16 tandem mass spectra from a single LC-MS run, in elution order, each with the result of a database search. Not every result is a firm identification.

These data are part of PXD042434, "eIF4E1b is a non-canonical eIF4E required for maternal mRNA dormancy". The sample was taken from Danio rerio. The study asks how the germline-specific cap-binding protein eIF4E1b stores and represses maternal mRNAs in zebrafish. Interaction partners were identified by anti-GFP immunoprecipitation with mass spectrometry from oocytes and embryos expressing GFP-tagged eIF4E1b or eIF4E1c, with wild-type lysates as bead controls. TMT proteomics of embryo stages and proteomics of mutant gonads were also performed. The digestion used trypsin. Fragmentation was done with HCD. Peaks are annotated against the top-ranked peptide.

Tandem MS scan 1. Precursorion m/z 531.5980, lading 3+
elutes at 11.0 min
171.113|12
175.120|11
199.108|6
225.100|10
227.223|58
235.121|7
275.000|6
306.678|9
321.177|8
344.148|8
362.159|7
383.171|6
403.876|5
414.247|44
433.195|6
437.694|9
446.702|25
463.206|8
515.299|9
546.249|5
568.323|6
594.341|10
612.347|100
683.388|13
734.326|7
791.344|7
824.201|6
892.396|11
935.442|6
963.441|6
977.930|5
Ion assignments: 175.12: y1; 414.25: y4; 515.30: y5; 612.35: y6; 306.68: y6²⁺; 683.39: y7; 225.10: b2; 362.16: b3; 463.21: b4; 594.34: y6-H2O; 344.15: b3-H2O; 546.25: b5-H2O; 734.33: b7-H2O; 791.34: b8-H2O; 892.40: b9-H2O; 446.70: b9-H2O²⁺; 963.44: b10-H2O; 171.11: int. PT-CO; 199.11: int. PT
Best hit: SHHTTSTGTAPTPAAR (confidence 0.99)
Cleavages seen: 8 of 15 | Taxon: Danio rerio | Order not shown by the fragments: S1-H2, T5-T9, P13-A15

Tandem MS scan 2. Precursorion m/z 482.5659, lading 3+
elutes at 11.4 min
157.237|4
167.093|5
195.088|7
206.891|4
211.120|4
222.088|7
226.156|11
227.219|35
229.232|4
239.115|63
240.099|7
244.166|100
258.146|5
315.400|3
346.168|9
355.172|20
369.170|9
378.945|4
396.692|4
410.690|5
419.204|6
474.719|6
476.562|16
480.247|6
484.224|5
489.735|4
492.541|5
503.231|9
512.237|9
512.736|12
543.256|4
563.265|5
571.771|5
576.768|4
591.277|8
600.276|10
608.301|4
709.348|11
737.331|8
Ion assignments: 480.25: y4; 608.30: y5; 709.35: y6; 543.26: b4; 600.28: b5; 737.33: b6; 369.17: b6²⁺; 512.24: b9²⁺; 258.15: y2-H2O; 591.28: y5-NH3; 346.17: y6-H2O²⁺; 571.77: y10-H2O²⁺; 410.69: b7-H2O²⁺; 474.72: b8-H2O²⁺; 503.23: b9-H2O²⁺; 576.77: b10-H2O²⁺; 476.56: precursor-H2O³⁺
Best hit: ERQEGHTQGFEK (confidence 0.90)
Cleavages seen: 6 of 11 | Taxon: Danio rerio | Order not shown by the fragments: E1-E4, F10-K12

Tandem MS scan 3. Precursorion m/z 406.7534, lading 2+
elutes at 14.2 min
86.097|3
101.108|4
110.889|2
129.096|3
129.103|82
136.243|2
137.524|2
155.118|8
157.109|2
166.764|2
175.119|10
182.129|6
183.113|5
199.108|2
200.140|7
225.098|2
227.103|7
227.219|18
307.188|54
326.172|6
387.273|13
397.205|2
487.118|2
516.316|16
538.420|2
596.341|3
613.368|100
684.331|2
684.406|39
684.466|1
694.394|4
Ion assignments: 175.12: y1; 387.27: y3; 516.32: y4; 613.37: y5; 307.19: y5²⁺; 684.41: y6; 200.14: b2; 157.11: y1-H2O; 596.34: y5-NH3; 182.13: b2-H2O; 183.11: b2-NH3; 101.11: a1; 199.11: int. PE-CO; 227.10: int. PE; 326.17: int. PEV; 86.10: imm(L/I)
Best hit: KAPEVIR (confidence 0.95)
Cleavages seen: 5 of 6 | Taxon: Danio rerio | Order not shown by the fragments: V5-I6

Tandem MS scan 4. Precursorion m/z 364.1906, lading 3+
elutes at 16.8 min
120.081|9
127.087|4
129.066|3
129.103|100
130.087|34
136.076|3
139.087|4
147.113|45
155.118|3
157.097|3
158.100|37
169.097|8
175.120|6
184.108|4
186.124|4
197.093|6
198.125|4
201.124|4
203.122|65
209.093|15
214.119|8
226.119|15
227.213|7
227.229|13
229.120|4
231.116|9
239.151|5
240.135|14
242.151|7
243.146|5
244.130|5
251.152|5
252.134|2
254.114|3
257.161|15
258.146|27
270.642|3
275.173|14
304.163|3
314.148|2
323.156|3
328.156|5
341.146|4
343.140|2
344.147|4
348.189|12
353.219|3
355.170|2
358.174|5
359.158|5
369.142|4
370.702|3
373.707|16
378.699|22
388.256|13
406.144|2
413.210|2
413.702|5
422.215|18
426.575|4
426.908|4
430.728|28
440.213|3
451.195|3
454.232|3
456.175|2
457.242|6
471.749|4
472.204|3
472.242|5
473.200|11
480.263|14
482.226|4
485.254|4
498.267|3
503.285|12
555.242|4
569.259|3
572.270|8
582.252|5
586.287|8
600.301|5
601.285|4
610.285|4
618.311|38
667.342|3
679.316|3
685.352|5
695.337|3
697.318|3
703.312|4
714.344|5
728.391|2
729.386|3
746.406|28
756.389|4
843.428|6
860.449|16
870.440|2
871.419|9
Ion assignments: none made
Best hit: not identified

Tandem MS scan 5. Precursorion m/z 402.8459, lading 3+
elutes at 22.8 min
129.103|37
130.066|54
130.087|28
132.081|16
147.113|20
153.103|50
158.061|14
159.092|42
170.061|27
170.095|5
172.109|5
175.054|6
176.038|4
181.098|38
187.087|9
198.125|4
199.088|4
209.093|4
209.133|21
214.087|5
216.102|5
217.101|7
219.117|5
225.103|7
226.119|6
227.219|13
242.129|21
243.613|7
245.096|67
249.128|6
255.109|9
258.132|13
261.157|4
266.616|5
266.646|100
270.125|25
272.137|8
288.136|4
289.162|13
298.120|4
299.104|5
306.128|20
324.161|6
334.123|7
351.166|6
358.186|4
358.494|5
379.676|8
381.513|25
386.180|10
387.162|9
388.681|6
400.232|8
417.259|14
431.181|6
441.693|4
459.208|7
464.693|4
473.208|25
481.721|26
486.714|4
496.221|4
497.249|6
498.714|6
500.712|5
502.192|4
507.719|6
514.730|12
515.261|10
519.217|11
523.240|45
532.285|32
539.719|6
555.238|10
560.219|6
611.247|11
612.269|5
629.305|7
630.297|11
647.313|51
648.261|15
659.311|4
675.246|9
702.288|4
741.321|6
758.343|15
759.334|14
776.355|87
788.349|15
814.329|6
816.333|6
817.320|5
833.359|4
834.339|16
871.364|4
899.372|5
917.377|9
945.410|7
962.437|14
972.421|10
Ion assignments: none made
Best hit: unassigned

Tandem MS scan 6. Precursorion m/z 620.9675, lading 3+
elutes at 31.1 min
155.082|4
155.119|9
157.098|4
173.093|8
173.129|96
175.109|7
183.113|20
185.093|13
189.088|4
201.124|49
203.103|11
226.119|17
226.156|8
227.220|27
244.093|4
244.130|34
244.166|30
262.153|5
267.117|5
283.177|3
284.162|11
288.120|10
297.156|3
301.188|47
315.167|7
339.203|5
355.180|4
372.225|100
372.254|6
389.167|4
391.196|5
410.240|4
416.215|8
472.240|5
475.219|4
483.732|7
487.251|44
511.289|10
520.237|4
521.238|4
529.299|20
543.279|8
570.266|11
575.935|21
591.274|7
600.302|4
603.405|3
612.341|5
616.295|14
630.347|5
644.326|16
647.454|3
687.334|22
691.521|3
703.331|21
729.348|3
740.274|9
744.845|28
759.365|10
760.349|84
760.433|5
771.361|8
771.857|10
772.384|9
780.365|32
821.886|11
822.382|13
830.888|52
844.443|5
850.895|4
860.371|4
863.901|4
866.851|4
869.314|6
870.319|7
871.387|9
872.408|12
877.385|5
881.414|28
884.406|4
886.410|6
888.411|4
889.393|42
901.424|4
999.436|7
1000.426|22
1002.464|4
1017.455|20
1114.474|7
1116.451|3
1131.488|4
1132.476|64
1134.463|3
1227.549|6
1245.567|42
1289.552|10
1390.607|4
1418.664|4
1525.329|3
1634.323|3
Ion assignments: none made
Best hit: no reliable match

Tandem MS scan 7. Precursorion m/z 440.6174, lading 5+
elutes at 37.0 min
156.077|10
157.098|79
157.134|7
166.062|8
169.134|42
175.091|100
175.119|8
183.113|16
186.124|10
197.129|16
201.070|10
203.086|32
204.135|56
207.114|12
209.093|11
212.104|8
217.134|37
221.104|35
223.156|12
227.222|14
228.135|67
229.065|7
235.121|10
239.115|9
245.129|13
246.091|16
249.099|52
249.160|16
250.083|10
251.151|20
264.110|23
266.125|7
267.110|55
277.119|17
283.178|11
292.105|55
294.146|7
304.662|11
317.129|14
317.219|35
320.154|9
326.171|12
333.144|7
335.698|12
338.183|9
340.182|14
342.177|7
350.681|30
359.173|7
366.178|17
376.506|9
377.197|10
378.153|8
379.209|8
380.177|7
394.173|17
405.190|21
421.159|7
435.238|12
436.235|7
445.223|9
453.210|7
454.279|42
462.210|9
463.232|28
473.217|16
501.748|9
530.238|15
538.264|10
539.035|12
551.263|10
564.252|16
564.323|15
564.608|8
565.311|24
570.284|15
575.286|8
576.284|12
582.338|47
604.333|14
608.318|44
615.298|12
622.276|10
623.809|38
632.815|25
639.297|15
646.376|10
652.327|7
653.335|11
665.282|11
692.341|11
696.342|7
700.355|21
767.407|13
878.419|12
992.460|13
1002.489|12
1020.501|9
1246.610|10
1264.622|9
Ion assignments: none made
Best hit: not identified

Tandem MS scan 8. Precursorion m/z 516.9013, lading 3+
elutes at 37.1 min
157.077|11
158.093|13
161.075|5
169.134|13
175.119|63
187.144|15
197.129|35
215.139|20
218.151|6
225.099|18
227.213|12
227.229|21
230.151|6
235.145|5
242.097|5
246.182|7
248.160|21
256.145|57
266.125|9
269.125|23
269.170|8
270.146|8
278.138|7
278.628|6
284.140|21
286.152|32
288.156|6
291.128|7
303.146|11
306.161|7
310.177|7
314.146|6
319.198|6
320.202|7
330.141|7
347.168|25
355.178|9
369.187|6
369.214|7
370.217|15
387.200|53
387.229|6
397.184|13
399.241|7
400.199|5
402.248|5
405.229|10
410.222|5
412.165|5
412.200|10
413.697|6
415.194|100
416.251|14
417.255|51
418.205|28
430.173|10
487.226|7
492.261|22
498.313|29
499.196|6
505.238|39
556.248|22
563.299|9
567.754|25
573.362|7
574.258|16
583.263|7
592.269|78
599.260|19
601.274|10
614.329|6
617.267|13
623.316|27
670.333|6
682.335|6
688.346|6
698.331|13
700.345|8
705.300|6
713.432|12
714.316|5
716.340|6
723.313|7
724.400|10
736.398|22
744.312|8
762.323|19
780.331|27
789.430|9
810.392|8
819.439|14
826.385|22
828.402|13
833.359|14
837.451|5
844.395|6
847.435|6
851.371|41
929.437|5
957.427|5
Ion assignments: none made
Best hit: none found

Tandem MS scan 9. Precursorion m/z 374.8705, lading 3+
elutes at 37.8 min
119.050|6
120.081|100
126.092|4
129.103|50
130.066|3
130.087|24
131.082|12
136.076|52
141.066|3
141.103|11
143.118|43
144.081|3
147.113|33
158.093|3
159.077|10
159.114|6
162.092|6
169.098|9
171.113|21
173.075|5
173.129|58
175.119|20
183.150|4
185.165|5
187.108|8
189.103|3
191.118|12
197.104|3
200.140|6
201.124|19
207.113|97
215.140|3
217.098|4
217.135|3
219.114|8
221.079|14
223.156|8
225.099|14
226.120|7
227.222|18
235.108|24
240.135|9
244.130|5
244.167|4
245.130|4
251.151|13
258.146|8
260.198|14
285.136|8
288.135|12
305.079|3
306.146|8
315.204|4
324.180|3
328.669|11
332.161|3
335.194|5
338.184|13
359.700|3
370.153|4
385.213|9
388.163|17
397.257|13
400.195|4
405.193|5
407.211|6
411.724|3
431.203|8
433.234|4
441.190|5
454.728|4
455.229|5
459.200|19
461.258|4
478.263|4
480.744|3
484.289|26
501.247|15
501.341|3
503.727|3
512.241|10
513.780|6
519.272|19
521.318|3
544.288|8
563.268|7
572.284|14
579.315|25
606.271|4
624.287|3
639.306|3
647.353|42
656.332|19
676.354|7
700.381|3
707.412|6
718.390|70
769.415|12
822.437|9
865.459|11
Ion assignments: none made
Best hit: no confident match

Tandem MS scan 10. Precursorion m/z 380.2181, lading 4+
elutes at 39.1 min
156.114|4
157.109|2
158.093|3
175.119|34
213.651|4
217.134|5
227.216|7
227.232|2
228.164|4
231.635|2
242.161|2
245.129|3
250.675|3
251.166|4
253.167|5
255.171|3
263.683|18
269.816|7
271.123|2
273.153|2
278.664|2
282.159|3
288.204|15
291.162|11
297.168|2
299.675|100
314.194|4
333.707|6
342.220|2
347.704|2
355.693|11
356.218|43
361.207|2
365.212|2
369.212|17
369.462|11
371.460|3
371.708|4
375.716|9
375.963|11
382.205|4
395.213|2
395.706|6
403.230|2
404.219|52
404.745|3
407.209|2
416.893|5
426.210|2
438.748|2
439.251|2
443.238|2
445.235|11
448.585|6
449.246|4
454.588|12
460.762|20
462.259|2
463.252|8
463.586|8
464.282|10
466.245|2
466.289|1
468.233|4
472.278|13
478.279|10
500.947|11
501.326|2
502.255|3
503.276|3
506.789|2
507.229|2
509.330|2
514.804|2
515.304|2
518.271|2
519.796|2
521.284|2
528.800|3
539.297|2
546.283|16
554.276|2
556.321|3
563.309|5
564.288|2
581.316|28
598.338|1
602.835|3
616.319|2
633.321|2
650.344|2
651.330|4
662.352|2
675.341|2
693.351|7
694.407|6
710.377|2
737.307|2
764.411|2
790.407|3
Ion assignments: none made
Best hit: unknown

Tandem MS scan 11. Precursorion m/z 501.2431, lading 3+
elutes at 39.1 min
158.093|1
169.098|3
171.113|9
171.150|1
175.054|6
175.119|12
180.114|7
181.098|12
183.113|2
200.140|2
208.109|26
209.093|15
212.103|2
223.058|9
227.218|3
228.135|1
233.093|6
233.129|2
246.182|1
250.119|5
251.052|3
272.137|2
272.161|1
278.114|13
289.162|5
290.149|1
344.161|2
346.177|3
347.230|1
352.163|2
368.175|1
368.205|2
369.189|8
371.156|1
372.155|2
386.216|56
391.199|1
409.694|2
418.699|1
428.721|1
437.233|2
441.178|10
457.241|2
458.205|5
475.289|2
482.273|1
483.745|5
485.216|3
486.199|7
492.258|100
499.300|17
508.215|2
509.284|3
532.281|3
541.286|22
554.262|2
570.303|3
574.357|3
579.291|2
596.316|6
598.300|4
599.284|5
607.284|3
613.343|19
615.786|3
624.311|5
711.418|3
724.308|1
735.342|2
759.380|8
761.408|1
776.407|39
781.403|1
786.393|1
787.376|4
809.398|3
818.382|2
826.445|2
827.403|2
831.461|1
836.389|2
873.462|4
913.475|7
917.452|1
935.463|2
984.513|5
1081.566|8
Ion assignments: none made
Best hit: not identified
Seems to contain ions of: QPYNLPNR (2+, m/z 501.26): 175.12: y1; 289.16: y2; 386.22: y3; 499.30: y4; 613.34: y5; 776.41: y6; 827.40: b7; 873.46: y7

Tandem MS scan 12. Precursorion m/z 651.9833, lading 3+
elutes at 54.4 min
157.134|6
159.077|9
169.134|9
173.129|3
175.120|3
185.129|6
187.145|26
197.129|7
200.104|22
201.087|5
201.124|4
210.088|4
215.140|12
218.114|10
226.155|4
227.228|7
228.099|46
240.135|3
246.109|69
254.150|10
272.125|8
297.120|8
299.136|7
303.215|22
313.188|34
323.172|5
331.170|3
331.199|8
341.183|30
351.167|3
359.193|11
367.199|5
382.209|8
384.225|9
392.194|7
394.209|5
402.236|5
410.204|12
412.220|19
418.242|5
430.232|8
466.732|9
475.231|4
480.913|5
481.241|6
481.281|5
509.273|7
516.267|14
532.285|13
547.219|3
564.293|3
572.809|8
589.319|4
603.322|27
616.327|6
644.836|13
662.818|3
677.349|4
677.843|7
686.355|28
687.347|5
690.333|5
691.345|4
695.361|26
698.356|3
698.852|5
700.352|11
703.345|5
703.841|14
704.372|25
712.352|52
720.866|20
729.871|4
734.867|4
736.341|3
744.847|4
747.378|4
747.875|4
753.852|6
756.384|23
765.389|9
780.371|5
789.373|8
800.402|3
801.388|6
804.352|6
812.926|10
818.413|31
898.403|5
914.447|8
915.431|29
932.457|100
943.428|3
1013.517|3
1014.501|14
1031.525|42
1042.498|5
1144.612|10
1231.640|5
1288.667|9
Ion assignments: none made
Best hit: not identified

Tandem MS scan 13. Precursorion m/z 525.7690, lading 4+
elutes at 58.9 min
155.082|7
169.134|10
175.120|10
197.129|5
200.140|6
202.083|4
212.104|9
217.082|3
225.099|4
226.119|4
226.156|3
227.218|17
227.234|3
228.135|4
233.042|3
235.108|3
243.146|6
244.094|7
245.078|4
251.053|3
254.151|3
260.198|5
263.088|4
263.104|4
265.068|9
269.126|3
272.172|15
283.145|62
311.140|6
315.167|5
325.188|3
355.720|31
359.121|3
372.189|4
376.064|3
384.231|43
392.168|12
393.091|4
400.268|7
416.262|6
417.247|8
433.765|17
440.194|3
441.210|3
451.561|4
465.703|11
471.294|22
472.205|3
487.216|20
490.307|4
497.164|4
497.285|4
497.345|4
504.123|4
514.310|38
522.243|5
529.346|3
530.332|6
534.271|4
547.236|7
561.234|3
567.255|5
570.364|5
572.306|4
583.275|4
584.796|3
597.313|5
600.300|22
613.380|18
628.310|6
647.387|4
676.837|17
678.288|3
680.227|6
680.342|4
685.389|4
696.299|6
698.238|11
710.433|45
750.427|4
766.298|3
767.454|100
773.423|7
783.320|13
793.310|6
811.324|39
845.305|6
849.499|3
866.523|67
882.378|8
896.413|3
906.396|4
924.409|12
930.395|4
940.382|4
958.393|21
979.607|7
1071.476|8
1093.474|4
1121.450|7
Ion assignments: none made
Best hit: unassigned

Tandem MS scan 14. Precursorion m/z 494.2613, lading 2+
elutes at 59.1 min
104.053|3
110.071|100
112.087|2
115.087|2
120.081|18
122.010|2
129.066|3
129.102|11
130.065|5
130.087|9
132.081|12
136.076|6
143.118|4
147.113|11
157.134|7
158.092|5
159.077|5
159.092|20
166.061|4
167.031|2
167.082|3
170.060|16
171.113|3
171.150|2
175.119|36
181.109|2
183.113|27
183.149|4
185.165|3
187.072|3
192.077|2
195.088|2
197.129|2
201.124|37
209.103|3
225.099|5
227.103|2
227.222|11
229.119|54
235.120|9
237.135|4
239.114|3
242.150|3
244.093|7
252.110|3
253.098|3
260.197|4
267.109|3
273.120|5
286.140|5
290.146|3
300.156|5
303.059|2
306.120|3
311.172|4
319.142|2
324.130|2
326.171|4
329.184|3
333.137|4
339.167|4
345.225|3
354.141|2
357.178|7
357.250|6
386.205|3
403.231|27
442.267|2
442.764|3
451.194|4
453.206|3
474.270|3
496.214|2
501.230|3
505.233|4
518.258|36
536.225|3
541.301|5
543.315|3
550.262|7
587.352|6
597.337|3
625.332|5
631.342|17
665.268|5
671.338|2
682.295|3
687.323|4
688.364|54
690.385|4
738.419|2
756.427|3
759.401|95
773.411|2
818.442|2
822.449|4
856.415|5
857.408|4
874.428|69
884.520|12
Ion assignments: 175.12: y1; 290.15: y2; 403.23: y3; 518.26: y4; 631.34: y5; 688.36: y6; 759.40: y7; 874.43: y8; 229.12: b2; 300.16: b3; 357.18: b4; 158.09: y1-NH3; 273.12: y2-NH3; 386.21: y3-NH3; 501.23: y4-NH3; 671.34: y6-NH3; 856.42: y8-H2O; 857.41: y8-NH3; 339.17: b4-H2O; 201.12: a2; 329.18: a4; 129.07: int. AG; 143.12: int. GL-CO; 159.08: int. DA-CO; 171.11: int. GL; 187.07: int. DA; 242.15: int. AGL; 244.09: int. DAG; 286.14: int. GLD; 112.09: imm(R-NH3)
Best hit: LDAGLDLDR (confidence 0.99)
Cleavages seen: 8 of 8 | Taxon: Danio rerio | Order not shown by the fragments: none

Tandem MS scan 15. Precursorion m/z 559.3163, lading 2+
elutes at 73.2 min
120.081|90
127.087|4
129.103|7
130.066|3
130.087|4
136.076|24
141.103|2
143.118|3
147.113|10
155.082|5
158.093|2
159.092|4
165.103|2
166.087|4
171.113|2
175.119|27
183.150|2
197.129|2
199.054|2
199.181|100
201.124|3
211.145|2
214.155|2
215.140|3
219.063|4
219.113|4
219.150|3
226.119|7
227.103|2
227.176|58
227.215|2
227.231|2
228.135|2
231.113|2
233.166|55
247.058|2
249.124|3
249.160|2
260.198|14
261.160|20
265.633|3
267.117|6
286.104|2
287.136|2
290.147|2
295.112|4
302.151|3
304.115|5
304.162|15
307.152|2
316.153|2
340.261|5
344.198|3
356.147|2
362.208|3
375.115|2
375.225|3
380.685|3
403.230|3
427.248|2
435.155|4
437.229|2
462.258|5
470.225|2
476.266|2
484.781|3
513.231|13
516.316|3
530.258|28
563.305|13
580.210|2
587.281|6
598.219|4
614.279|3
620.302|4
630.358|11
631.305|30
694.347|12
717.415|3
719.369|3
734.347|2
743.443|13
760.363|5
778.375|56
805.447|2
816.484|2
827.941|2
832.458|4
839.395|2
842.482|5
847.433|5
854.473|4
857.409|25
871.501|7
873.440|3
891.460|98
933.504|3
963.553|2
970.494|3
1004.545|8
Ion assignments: 175.12: y1; 304.16: y2; 530.26: y4; 265.63: y4²⁺; 631.31: y5; 316.15: y5²⁺; 778.38: y6; 891.46: y7; 1004.55: y8; 227.18: b2; 340.26: b3; 158.09: y1-NH3; 287.14: y2-NH3; 513.23: y4-NH3; 614.28: y5-NH3; 307.15: y5-H2O²⁺; 760.36: y6-H2O; 380.69: y6-H2O²⁺; 437.23: y7-H2O²⁺; 199.18: a2; 227.10: int. PE; 231.11: int. FT-H2O; 249.12: int. FT; 344.20: int. LFT-H2O; 356.15: int. PEE; 362.21: int. LFT; 120.08: imm(F)
Best hit: IILFTPEER (confidence 0.95)
Cleavages seen: 7 of 8 | Taxon: Danio rerio | Order not shown by the fragments: P6-E7
Apparently also in the isolation window: FLYMTSDLK (2+, m/z 559.28): 147.11: y1; 260.20: y2; 261.16: b2; 375.23: y3; 462.26: y4; 563.31: y5; 694.35: y6; 857.41: y7; 970.49: y8

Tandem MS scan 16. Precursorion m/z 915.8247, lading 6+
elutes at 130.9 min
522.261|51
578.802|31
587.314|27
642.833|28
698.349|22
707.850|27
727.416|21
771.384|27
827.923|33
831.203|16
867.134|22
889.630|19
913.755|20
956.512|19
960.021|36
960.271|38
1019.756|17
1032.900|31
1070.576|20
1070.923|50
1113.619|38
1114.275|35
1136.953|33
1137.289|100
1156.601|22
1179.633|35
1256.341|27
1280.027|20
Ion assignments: none made
Best hit: unknown